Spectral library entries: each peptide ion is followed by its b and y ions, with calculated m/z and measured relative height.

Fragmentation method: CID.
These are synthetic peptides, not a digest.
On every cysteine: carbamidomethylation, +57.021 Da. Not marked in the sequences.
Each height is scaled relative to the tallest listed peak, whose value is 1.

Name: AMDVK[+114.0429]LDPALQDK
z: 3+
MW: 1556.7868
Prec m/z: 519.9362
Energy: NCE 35
#Peak m/z	I	Ion
203.085	0.07	b2
318.112	0.04	b3
330.163	0.01	b5++
336.190	0.67	y6++
386.705	0.02	b6++
390.198	0.03	y3
393.703	0.12	y7++
417.180	0.07	b4
444.218	0.41	b7++
450.245	0.05	y8++
492.745	0.02	b8++
503.282	0.10	y4
528.263	0.03	b9++
571.314	0.08	y9++
574.320	0.05	y5
584.805	0.02	b10++
620.848	0.08	y10++
648.834	0.02	b11++
659.318	0.08	b5
671.372	0.49	y6
678.362	1.00	y11++
706.348	0.01	b12++
743.882	0.03	y12++
772.402	0.05	b6
786.399	0.06	y7
887.429	0.18	b7
899.483	0.02	y8

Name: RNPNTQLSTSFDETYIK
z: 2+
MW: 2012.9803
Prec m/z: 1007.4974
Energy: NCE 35
#Peak m/z	I	Ion
423.260	0.17	y3
482.247	0.06	b4
506.762	0.01	b9++
524.308	0.24	y4
550.278	0.02	b10++
583.295	0.07	b5
623.812	0.01	b11++
652.324	0.02	y11++
653.350	0.54	y5
681.326	0.06	b12++
711.353	0.29	b6
716.354	0.05	y12++
745.847	0.04	b13++
766.878	0.03	y13++
768.377	0.15	y6
796.371	0.32	b14++
823.899	0.02	y14++
824.437	0.51	b7
872.425	0.04	y15++
877.903	0.11	b15++
911.469	0.34	b8
915.446	0.09	y7
929.447	0.05	y16++
934.445	0.13	b16++
1012.517	0.08	b9
1099.549	0.20	b10
1103.526	0.07	y9
1190.558	0.24	y10
1246.617	0.32	b11
1303.642	0.12	y11
1361.644	1.00	b12
1431.700	0.01	y12
1490.687	0.44	b13
1532.748	0.05	y13
1591.735	0.25	b14
1646.791	0.02	y14
1743.844	0.09	y15
1754.798	0.32	b15
1857.886	0.04	y16
1867.882	0.16	b16

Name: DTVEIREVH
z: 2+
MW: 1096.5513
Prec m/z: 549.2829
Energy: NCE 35
#Peak m/z	I	Ion
156.077	0.04	y1
217.082	0.03	b2
255.145	0.10	y2
316.150	0.01	b3
327.190	0.01	y5++
357.693	0.02	b6++
384.188	0.05	y3
391.711	0.05	y6++
441.246	0.19	y7++
445.193	0.06	b4
471.748	0.01	b8++
491.769	0.27	y8++
540.289	1.00	y4
653.373	0.15	y5
714.378	0.15	b6
782.416	0.21	y6
843.421	0.18	b7
881.484	0.06	y7
942.489	0.37	b8

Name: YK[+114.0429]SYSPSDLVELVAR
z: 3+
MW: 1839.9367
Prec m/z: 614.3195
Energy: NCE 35
#Peak m/z	I	Ion
175.119	0.03	y1
229.658	0.03	y4++
246.156	0.15	y2
247.124	0.03	b3++
294.179	0.02	y5++
328.656	0.06	b4++
343.713	0.08	y6++
345.224	0.26	y3
372.172	0.04	b5++
400.255	0.05	y7++
406.208	0.07	b2
420.698	0.01	b6++
458.309	0.31	y4
464.214	0.07	b7++
493.241	0.09	b3
501.285	0.10	y9++
521.727	0.18	b8++
549.811	0.21	y10++
578.269	0.60	b9++
587.351	1.00	y5
593.327	0.35	y11++
627.804	0.38	b10++
656.304	0.06	b4
674.859	0.10	y12++
686.420	0.38	y6
692.325	0.31	b11++
718.375	0.05	y13++
743.336	0.49	b5
748.867	0.52	b12++
798.401	0.50	b13++
799.504	0.28	y7
833.920	0.16	b14++
839.444	0.04	y14++
840.389	0.04	b6
914.531	0.02	y8
927.421	0.03	b7
1001.563	0.04	y9
1042.448	0.06	b8
1155.532	0.06	b9
1254.600	0.02	b10

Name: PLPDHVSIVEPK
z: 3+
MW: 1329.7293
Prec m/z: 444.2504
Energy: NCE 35
#Peak m/z	I	Ion
211.144	0.16	b2
244.166	0.14	y2
280.645	0.09	b5++
330.179	0.11	b6++
373.208	0.03	y3
386.234	0.02	y7++
423.224	0.02	b4
430.237	0.03	b8++
454.764	0.05	y8++
472.277	0.04	y4
479.771	0.02	b9++
512.277	0.01	y9++
544.293	0.21	b10++
560.283	1.00	b5
585.361	0.03	y5
617.346	0.05	y11++
672.393	0.18	y6
771.461	0.02	y7

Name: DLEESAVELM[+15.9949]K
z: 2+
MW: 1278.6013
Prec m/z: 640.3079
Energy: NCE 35
#Peak m/z	I	Ion
229.118	0.12	b2
294.148	0.11	y2
358.161	0.14	b3
397.210	0.02	y7++
407.232	0.28	y3
487.203	0.21	b4
526.252	0.19	y9++
536.275	1.00	y4
574.235	0.18	b5
582.794	0.09	y10++
645.273	0.13	b6
706.380	0.35	y6
744.341	0.56	b7
793.412	0.57	y7
873.384	0.19	b8
922.455	0.46	y8
986.468	0.11	b9
1051.498	0.26	y9
1133.503	0.18	b10

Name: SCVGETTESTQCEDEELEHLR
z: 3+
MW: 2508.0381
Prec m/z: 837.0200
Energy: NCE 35
#Peak m/z	I	Ion
248.070	0.02	b2
347.138	0.03	b3
425.262	0.01	y3
533.202	0.03	b5
554.305	0.01	y4
634.250	0.02	b6
665.291	0.02	y10++
729.320	0.02	y11++
779.844	0.03	y12++
823.360	0.11	y13++
864.340	0.01	b8
887.881	0.10	y14++
925.474	0.01	y7
938.405	0.21	y15++
988.929	0.39	y16++
1053.450	0.14	y17++
1081.961	1.00	y18++
1131.495	0.73	y19++

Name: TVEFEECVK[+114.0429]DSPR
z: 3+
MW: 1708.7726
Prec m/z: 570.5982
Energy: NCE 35
#Peak m/z	I	Ion
201.123	0.07	b2
272.172	0.02	y2
330.166	0.02	b3
359.204	0.06	y3
408.222	0.02	y6++
474.231	0.04	y4
477.234	0.01	b4
488.237	0.04	y7++
552.759	0.10	y8++
617.280	0.03	y9++
618.782	0.01	b9++
676.295	0.02	b10++
690.814	0.18	y10++
716.369	0.03	y5
735.320	0.01	b6
755.336	1.00	y11++
804.870	0.01	y12++

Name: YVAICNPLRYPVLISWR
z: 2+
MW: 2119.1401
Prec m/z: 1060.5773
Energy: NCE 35
#Peak m/z	I	Ion
334.176	0.09	b3
361.198	0.05	y2
447.260	0.04	b4
448.230	0.17	y3
517.295	0.04	y8++
544.289	0.09	b9++
561.314	0.12	y4
595.346	0.02	y9++
607.291	0.03	b5
625.821	0.02	b10++
674.398	0.22	y5
700.414	0.20	y11++
721.334	0.05	b6
723.882	0.11	b12++
757.436	0.25	y12++
773.467	0.06	y6
780.424	0.09	b13++
818.387	0.05	b7
836.966	0.09	b14++
870.520	0.87	y7
880.482	0.04	b15++
893.993	0.14	y14++
929.511	0.23	y15++
931.471	0.04	b8
973.521	0.05	b16++
979.046	0.07	y16++
1033.583	1.00	y8
1087.572	0.45	b9
1189.684	0.05	y9
1250.635	0.33	b10
1302.768	0.02	y10
1347.688	0.03	b11
1399.821	0.04	y11
1446.756	0.26	b12
1513.864	0.01	y12
1559.840	0.33	b13
1672.924	0.42	b14
1673.894	0.36	y13
1759.956	0.17	b15
1946.036	0.28	b16

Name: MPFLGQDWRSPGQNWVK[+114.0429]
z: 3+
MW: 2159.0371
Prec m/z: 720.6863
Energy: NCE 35
#Peak m/z	I	Ion
229.101	0.01	b2
261.156	0.47	y1
360.224	0.20	y2
376.169	0.14	b3
471.743	0.01	y7++
489.253	0.09	b4
546.274	0.12	b5
566.274	0.05	b9++
593.310	0.03	y9++
609.790	0.10	b10++
658.316	0.18	b11++
660.346	0.09	y4
674.333	0.04	b6
686.349	0.60	y10++
686.827	0.73	b12++
743.863	0.04	y11++
750.856	0.10	b13++
788.405	0.06	y5
789.360	0.62	b7
807.878	0.16	b14++
836.403	0.39	y13++
845.426	0.03	y6
892.945	0.22	y14++
900.917	0.56	b15++
942.479	0.42	y7
950.452	1.00	b16++
966.479	0.21	y15++
975.439	0.02	b8
1015.006	0.55	y16++
1029.511	0.07	y8
1131.540	0.03	b9
1218.572	0.03	b10
1371.692	0.02	y10
1372.647	0.01	b12

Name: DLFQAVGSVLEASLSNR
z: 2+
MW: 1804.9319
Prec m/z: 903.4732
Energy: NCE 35
#Peak m/z	I	Ion
289.162	0.05	y2
376.194	0.23	y3
489.278	0.27	y4
504.245	0.02	b4
575.282	0.19	b5
576.310	0.46	y5
616.336	0.02	y12++
647.347	0.37	y6
674.351	0.35	b6
731.372	0.12	b7
776.390	0.44	y7
789.418	0.18	y15++
818.404	0.11	b8
845.960	0.02	y16++
889.474	0.62	y8
917.473	0.08	b9
988.542	0.15	y9
1030.557	0.25	b10
1075.574	0.26	y10
1132.596	1.00	y11
1159.599	0.20	b11
1230.636	0.36	b12
1231.664	0.36	y12
1302.701	0.16	y13
1317.668	0.18	b13
1430.760	0.07	y14
1517.785	0.12	b15
1631.828	0.01	b16

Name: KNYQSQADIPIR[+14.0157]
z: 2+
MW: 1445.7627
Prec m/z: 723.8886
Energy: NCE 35
#Peak m/z	I	Ion
243.145	0.02	b2
399.271	0.39	y3
406.208	0.06	b3
512.355	1.00	y4
534.267	0.02	b4
602.820	0.03	y10++
621.299	0.03	b5
627.382	0.15	y5
659.841	0.09	y11++
698.420	0.19	y6
749.358	0.03	b6
820.395	0.05	b7
826.478	0.13	y7
913.510	0.42	y8
935.422	0.74	b8
1041.569	0.16	y9
1048.506	0.19	b9
1204.632	0.22	y10
1258.643	0.06	b11
1318.675	0.18	y11